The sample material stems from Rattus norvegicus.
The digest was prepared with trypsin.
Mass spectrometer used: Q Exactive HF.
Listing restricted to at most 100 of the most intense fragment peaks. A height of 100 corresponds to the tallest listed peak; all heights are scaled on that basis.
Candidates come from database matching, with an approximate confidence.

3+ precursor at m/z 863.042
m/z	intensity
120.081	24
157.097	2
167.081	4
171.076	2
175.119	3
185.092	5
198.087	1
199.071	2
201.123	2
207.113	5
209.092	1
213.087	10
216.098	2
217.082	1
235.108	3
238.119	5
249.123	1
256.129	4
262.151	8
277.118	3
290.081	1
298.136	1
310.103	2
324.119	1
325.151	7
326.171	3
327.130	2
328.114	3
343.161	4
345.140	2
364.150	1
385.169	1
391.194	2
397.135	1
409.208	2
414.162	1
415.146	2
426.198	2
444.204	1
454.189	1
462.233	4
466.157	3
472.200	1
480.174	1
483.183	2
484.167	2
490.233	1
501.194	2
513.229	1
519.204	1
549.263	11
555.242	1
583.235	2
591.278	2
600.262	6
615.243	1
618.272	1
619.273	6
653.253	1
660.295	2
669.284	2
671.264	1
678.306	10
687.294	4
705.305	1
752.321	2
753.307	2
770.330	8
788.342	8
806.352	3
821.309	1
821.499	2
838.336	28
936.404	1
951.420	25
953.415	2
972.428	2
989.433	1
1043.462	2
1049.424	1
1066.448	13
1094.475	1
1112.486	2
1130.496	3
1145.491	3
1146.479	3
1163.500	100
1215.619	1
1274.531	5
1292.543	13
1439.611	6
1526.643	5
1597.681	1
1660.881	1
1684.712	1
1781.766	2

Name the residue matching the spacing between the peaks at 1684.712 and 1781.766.
gap=97.054; residue=proline (P); residue mass=97.053

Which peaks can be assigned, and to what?
175.119,y1 +R
262.151,y2 +S
391.194,y3 +E
462.233,y4 +A
549.263,y5 +S
678.306,y6 +E
838.336,y7 +C(cam)
951.420,y8 +I
1066.448,y9 +D
1163.500,y10 +P
1292.543,y11 +E
1439.611,y12 +F
1526.643,y13 +S
1597.681,y14 +A
1684.712,y15 +S
1781.766,y16 +P
216.098,b2 +QS
345.140,b3 +E
519.204,b5 +SS
618.272,b6 +V
705.305,b7 +S
806.352,b8 +T
660.295,y6-18
821.309,y7-17
1049.424,y9-17
1145.491,y10-18
1146.479,y10-17
1274.531,y11-18
198.087,b2-18
199.071,b2-17
327.130,b3-18
328.114,b3-17
414.162,b4-18
415.146,b4-17
501.194,b5-18
600.262,b6-18
687.294,b7-18
788.342,b8-18
972.428,b10-18
1043.462,b11-18
1130.496,b12-18
157.097,internal-PS-28
167.081,internal-PS-18
185.092,internal-PS
207.113,internal-SF-28
213.087,internal-PD
217.082,internal-SE
235.108,internal-SF
238.119,internal-PSA-18
249.123,internal-FE-28
256.129,internal-PSA
277.118,internal-FE
290.081,internal-C(cam)E
326.171,internal-PDI
343.161,internal-PSAS
364.150,internal-SFE
490.233,internal-PSASF
615.243,internal-PDIC(cam)E
619.273,internal-PSASFE
120.081,imm F

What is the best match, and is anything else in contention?
QSESSVSTPSASFEPDIC(cam)ESAESR, probability 0.99

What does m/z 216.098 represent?
The ion b2 gives the peak at m/z 216.098; it corresponds to the first 2 residues (QS), charge 1+.

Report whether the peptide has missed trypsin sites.
The peptide contains none.

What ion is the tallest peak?
You are looking at y10 at m/z 1163.500, which corresponds to the last 10 residues (PDICESAESR), charge 1+.

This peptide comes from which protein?
UBX domain-containing protein 4 (Ubxn4, Q5HZY0), residues 126 to 149.